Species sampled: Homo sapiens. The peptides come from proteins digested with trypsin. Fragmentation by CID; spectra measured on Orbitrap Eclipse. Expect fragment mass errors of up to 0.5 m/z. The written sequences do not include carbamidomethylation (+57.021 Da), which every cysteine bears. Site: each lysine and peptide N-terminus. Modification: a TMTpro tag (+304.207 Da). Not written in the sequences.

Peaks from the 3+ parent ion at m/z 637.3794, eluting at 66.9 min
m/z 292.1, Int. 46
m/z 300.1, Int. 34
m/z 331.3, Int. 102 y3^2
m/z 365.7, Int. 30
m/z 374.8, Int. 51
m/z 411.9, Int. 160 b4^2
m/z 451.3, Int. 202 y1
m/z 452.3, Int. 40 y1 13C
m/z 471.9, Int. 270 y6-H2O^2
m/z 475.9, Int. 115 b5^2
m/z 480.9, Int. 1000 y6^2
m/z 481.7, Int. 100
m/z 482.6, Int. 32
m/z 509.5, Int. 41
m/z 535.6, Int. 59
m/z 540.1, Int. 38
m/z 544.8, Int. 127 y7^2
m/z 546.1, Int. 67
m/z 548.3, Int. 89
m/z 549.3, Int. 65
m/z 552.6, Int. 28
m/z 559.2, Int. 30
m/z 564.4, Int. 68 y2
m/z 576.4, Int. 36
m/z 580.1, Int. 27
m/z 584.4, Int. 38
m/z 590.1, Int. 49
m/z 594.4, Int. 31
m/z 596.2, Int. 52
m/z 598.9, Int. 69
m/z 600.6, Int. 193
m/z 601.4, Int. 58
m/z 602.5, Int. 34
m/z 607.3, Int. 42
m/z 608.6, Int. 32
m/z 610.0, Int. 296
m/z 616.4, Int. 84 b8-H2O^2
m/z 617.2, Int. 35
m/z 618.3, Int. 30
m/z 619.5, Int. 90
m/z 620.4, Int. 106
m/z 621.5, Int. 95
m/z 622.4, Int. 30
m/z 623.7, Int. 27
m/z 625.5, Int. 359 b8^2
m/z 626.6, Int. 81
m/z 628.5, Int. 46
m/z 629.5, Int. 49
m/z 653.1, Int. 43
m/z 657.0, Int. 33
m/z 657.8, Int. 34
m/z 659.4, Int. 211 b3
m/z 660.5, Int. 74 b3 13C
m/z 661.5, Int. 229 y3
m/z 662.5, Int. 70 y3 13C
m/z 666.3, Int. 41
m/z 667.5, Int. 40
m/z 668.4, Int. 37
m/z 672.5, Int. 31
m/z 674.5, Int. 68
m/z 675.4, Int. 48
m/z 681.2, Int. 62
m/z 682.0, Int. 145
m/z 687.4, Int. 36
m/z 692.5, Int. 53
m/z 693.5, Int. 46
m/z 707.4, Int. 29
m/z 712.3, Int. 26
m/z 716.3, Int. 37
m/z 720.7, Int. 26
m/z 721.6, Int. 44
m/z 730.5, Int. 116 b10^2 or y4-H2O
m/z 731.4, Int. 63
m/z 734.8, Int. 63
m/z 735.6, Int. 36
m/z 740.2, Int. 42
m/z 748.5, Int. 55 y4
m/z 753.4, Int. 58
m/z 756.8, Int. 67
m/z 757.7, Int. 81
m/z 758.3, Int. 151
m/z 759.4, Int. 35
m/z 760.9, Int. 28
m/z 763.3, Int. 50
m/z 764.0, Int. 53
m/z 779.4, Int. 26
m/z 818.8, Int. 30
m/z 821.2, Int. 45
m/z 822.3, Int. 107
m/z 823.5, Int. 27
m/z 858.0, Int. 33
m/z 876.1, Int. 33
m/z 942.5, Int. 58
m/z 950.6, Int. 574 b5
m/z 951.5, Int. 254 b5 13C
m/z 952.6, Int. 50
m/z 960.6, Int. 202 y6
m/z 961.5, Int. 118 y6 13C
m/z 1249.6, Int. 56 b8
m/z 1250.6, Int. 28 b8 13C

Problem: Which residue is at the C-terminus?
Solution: Lysine (K).

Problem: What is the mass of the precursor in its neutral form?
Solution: A neutral mass of 1909.116 Da follows from (m/z − 1.00728) × 3.

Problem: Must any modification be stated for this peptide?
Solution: No.

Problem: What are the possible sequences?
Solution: LQIYQPDSPLK - 99%